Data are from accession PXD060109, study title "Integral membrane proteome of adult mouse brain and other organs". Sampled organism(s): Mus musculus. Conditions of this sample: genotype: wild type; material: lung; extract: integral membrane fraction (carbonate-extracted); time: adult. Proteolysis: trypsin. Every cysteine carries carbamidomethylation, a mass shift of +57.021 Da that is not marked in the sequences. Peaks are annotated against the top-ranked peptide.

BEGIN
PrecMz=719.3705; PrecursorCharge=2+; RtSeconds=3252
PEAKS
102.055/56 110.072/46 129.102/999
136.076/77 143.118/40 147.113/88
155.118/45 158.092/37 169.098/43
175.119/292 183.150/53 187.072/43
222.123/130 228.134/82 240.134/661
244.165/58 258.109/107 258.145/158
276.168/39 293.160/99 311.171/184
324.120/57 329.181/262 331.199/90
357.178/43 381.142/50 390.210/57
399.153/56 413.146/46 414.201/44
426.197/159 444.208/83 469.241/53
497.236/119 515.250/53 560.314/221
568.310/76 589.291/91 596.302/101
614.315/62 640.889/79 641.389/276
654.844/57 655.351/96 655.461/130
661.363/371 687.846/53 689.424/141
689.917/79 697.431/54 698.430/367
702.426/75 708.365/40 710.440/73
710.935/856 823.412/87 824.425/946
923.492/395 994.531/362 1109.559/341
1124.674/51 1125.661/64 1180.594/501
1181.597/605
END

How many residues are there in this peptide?
Residues: 13.

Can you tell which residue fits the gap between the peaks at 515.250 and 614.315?
Observed 99.065, residue mass 99.068, matched to valine (V).

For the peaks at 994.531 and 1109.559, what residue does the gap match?
For a gap of 115.028, the match is aspartate (D), with residue mass 115.027.

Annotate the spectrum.
175.119 y1 +R, 276.168 y2 +T, 390.210 y3 +N, 560.314 y5 +GL, 661.363 y6 +T, 824.425 y7 +Y, 923.492 y8 +V, 994.531 y9 +A, 1109.559 y10 +D, 1180.594 y11 +A, 654.844 y12++ +K, 258.145 b2 +EK, 329.181 b3 +A, 444.208 b4 +D, 515.250 b5 +A, 614.315 b6 +V, 158.092 y1-NH3, 240.134 b2-H2O, 311.171 b3-H2O, 426.197 b4-H2O, 497.236 b5-H2O, 596.302 b6-H2O, 102.055 a1, 187.072 internal AD, 228.134 internal LN, 258.109 internal ADA, 357.178 internal ADAV, 136.076 Imm-Y, 1181.597 y11 isotope

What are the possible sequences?
1) EKADAVYTGLNTR (0.99)

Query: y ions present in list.
y1, y2, y3, y5, y6, y7, y8, y9, y10, y11 and y12.

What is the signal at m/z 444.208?
Peak at m/z 444.208, assigned b4: the first 4 residues (EKAD), charge 1+.